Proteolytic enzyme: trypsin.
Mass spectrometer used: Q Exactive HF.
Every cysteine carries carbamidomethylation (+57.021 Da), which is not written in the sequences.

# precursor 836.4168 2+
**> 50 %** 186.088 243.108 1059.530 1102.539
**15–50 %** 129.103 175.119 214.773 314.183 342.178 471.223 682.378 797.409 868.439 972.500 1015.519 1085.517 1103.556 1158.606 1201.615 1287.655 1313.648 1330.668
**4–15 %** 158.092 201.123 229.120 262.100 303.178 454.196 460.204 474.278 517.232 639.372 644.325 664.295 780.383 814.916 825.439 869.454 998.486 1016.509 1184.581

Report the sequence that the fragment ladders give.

Precursor at m/z 836.4168 and 2+, hence neutral mass 1670.819 Da.

y-ion series, C-terminus onward, starting at 19.018 (water plus a proton):
y1 175.119: +156.101 = R
y2 303.178: +128.059 = Q
y3 474.278: +171.100 = K(+43.01)
y5 682.378: +208.100 = a gap, perhaps A + H
y6 797.409: +115.031 = D
y7 868.439: +71.030 = A
y8 1015.519: +147.080 = F
y9 1102.539: +87.020 = S
y10 1201.615: +99.076 = V
y11 1330.668: +129.053 = E
From the final y ion to the full peptide (MH+): 341.16 = residues not identified by this step

Reading the b ions from the N-terminus, with a proton (1.007) as the start:
b2 186.088: +185.081 = a gap, perhaps A + N, or G + Q
b3 243.108: +57.020 = G
b4 342.178: +99.070 = V
b5 471.223: +129.045 = E

Result: [gap 185.081]GVEVSFAD[gap 208.100]K[+43.0058]QR, incomplete where a mass is shown.

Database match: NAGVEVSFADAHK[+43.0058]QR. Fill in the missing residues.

Gap 185.081 -> NA (185.080)
Gap 208.100 -> AH (208.096)
Whole peptide: calculated 1670.812 Da, measured 1670.819.

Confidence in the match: strong, 90%
Assigned peaks:
158.09,a2
175.12,y1
186.09,b2
201.12,internal VE-CO
229.12,internal VE
243.11,b3
303.18,y2
314.18,a4
342.18,b4
454.20,b5-NH3
471.22,b5
474.28,y3
682.38,y5
780.38,y6-NH3
797.41,y6
868.44,y7
998.49,y8-NH3
1015.52,y8
1085.52,y9-NH3
1102.54,y9
1184.58,y10-NH3
1201.62,y10
1313.65,y11-NH3
1330.67,y11